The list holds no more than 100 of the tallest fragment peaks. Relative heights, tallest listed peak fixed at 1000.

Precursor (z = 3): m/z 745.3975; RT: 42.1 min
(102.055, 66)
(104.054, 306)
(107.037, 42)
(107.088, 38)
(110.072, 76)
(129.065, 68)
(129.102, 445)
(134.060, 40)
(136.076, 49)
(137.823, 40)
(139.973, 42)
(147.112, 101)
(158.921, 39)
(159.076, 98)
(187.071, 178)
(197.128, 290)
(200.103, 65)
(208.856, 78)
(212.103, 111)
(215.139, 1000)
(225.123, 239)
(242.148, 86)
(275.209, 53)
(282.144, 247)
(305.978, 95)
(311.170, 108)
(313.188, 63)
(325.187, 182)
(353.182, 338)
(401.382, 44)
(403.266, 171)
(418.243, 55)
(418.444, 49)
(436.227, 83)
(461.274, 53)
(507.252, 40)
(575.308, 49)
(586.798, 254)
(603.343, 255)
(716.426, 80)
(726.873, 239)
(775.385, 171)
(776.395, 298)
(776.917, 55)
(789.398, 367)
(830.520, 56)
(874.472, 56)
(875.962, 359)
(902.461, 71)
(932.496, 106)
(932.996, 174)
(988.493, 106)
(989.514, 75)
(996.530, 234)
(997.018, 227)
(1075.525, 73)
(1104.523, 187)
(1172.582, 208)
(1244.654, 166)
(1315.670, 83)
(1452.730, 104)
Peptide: EIGAIAQVHAENGDLIAEGAKK 99%
Modified residues: none | Monoisotopic mass: 2233.1703 Da | Mass error: +0.2 ppm | Share of listed intensity explained: 61% | Cleavages seen: 12 of 21 | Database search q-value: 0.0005 | Source protein: Dihydropyrimidinase (DPYS, Q14117) | Taxon: Homo sapiens | Measured neutral mass: 2233.171 Da | Order not shown by the fragments: E1-I2, G3-A4, A6-Q7, E11-L15, A17-E18, G19-A20
Ion assignments:
ion	m/z
y1 +K	147.112
y2 +K	275.209
y4 +GA	403.266
y6 +AE	603.343
y7 +I	716.426
y12	1244.654
y13 +A	1315.670
y14 +H	1452.730
y14++	726.873
y15++ +V	776.395
y17++ +AQ	875.962
y18++ +I	932.496
y20++ +GA	996.530
y1-H2O	129.102
b2-H2O	225.123
b3-H2O	282.144
b4-H2O	353.182
b9-NH3	902.461
a1	102.055
a2	215.139
internal GA	129.065
internal EG-CO	159.076
internal EG	187.071
internal AQ	200.103
internal IGA	242.148
internal IAQ	313.188
internal AQVH	436.227
Imm-H	110.072
y18++ 13C	932.996

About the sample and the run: Species sampled: Homo sapiens. Experimental condition: run type: fraction series; material: kidney cortex biopsy, pooled; fraction: gel slice 12. The protease used was trypsin. Source instrument: Q Exactive HF.